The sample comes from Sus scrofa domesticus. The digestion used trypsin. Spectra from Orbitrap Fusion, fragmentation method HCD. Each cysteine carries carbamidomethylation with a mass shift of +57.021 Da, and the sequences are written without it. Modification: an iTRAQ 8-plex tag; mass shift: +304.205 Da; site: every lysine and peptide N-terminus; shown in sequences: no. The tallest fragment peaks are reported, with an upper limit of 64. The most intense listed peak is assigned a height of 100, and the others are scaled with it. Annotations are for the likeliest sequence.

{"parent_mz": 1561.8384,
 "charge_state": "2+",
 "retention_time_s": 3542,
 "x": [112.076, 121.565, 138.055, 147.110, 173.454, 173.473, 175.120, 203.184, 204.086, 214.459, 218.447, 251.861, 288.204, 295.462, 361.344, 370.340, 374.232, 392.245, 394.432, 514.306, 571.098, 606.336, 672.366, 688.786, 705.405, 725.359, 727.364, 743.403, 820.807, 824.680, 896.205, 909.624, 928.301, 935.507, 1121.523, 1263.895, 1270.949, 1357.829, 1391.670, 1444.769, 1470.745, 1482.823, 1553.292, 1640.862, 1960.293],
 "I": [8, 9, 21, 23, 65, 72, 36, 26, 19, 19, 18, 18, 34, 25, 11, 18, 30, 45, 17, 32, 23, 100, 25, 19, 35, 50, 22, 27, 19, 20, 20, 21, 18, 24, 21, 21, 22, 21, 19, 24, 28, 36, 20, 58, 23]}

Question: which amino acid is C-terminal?
Residue: arginine (R).

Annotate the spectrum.
y1 = 175.12 | y2 = 288.20 | b1 = 392.25 | y4 = 514.31 | b3 = 606.34 | y6 = 672.37 | b4 = 705.41 | y7 = 743.40 | b6 = 935.51 | y13 = 1444.77 | b8 = 1482.82 | y15 = 1640.86

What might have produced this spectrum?
#1 SVDVTEKDPVTLECVVAGTPELR [99%]

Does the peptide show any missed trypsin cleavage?
1 skipped, after K7.